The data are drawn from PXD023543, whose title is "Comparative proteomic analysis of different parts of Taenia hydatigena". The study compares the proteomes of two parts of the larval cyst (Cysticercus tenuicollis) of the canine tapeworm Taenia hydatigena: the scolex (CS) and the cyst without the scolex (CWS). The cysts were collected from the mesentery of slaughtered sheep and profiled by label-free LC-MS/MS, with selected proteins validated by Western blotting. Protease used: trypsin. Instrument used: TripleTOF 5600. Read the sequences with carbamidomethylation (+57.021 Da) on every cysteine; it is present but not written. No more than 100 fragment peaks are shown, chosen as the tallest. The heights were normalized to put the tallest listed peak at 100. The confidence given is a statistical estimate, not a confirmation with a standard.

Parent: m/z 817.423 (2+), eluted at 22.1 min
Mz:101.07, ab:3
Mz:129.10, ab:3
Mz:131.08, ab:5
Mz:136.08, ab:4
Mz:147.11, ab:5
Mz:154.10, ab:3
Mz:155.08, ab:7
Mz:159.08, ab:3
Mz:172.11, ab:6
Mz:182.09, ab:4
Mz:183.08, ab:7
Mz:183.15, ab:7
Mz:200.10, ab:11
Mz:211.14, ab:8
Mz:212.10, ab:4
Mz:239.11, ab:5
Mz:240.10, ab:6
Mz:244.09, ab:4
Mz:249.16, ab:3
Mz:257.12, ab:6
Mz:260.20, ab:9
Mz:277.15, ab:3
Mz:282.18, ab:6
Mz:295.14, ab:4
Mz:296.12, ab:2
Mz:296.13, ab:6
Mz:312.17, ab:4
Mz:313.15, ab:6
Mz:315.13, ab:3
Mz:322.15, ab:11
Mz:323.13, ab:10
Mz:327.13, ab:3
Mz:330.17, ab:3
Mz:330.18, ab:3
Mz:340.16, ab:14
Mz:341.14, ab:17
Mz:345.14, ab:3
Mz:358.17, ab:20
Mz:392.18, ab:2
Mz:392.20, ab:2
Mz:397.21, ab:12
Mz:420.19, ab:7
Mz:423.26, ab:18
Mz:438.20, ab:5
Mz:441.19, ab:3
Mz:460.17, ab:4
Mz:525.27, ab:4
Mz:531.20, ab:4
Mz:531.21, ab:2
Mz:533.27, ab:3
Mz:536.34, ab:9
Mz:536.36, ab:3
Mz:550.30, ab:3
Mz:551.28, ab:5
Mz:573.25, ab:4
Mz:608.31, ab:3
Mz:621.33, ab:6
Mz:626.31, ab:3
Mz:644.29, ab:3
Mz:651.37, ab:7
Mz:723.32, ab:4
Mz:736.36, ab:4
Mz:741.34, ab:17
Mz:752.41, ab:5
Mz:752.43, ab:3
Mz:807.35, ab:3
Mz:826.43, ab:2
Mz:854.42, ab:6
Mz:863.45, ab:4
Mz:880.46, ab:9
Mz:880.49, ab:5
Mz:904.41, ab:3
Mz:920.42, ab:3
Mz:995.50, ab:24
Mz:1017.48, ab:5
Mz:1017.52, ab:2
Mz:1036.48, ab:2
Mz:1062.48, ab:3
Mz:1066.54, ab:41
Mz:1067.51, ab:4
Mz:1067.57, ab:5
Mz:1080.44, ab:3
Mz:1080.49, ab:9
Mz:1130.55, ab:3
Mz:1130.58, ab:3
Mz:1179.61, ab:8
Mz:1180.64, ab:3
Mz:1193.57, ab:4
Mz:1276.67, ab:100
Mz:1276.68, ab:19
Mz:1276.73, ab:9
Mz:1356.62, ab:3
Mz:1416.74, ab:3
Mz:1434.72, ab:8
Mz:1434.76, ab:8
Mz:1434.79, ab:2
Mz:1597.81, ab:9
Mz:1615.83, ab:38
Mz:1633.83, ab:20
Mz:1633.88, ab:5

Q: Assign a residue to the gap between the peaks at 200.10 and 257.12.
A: The two peaks differ by 57.02; this matches glycine (G), residue mass 57.02.

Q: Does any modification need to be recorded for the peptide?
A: No.

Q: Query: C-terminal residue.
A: It is lysine (K).

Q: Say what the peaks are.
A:
y9	1066.54
y8	995.50
b4	358.17
precursor	1633.83
y11	1276.68
y3	423.26
b4-NH3	341.14
b4-H2O	340.16
PLAD internal	397.21
b2	200.10
b11-H2O	1080.49
y4	536.34
y2	260.20
y10	1179.61
PL internal	211.14
y13	1434.76
PL-CO internal	183.15
b2-NH3	183.08
y5	651.37
a2	172.11
PLA internal	282.18
b7-H2O	621.33
b3-NH3	240.10
b3	257.12
b6-NH3	551.28
y6	752.41
b3-H2O	239.11
y7	880.49
y1	147.11
b5-NH3	438.20
DQ internal	244.09
b8-H2O	736.36
imm Y	136.08
y9-NH3^2	525.27
b2-H2O	182.09
y7-NH3	863.45
b12-H2O	1193.57
IY internal	277.15
IY-CO internal	249.16
b13-H2O	1356.62
b6-H2O	550.30
DQT-H2O internal	327.13
DQT internal	345.14
TDI internal	330.17
y1-H2O	129.10
ADQ internal	315.13
PLADQT internal	626.31
y13-H2O	1416.74
DIY internal	392.18

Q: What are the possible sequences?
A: QAGTPLADQTDIYLK, 99%

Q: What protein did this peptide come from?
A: 14-3-3 domain-containing protein (TcWFU_000510, A0ABR4Q894, Taenia crassiceps), residues 82 to 96; it is shared, with other genes numbering 1.

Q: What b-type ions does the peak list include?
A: b2, b3 and b4.

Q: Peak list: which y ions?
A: y1, y2, y3, y4, y5, y6, y7, y8, y9, y10, y11 and y13.

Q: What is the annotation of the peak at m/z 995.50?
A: m/z 995.50 is due to y8, that is, the last 8 residues (DQTDIYLK), charge 1+.